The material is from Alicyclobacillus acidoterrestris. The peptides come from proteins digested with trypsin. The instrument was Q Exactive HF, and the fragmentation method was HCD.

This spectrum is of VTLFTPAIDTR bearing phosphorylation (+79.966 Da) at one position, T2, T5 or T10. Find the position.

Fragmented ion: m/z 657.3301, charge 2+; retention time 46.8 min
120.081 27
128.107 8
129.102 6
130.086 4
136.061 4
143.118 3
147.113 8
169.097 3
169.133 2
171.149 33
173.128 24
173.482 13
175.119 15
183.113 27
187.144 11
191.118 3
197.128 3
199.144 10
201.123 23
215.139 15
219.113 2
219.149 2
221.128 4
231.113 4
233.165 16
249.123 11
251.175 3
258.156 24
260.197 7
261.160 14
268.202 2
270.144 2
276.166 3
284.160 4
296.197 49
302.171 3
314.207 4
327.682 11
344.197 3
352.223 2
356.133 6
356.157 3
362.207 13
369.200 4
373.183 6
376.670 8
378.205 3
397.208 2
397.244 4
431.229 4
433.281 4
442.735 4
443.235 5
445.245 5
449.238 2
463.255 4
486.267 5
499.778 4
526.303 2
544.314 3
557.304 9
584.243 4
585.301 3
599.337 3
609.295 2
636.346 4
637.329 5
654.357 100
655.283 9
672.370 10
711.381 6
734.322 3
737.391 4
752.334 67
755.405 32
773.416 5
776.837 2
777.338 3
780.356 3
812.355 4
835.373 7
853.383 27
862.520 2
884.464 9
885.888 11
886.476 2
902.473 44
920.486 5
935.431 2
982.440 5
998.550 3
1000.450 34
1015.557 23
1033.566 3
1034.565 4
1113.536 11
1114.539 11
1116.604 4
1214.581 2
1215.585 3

The residue carrying it is T10: VTLFTPAIDT[+79.9663]R. Compatible with y6++ at 376.670, y5+ at 655.283 and y6+ at 752.334: T10. Not compatible: T5. The site that agrees with y6+ at 752.334, y7+ at 853.383 and y8+ at 1000.450 is T10 and not T2.

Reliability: high
Fragment matches:
imm. F	120.081
internal-PA	169.097
a2+	173.128
y1+	175.119
b2-H2O+	183.113
internal-TL-CO	187.144
internal-TL-H2O	197.128
b2+	201.123
internal-TL	215.139
internal-FT-CO	221.128
internal-FT-H2O	231.113
internal-LF-CO	233.165
internal-FT	249.123
y2-H3PO4+	258.156
internal-LF	261.160
internal-TPA	270.144
b3-H2O+	296.197
b3+	314.207
y6-H3PO4++	327.682
internal-TLF-H2O	344.197
y2+	356.133
internal-TLF	362.207
y3-H3PO4+	373.183
y6++	376.670
y7-H3PO4++	378.205
internal-PAID	397.208
internal-TLFT	463.255
y4-H3PO4+	486.267
b5-H2O+	544.314
y5-H3PO4+	557.304
y4+	584.243
y6-H3PO4+	654.357
y5+	655.283
y6-H2O+	734.322
y6+	752.334
y7-H3PO4+	755.405
y7-H2O+	835.373
y7+	853.383
y8-H3PO4+	902.473
y8-H2O+	982.440
y8+	1000.450
y9-H3PO4+	1015.557
y9+	1113.536
y9+ isotope	1114.539
y10-H3PO4+	1116.604
y10+	1214.581
y10+ isotope	1215.585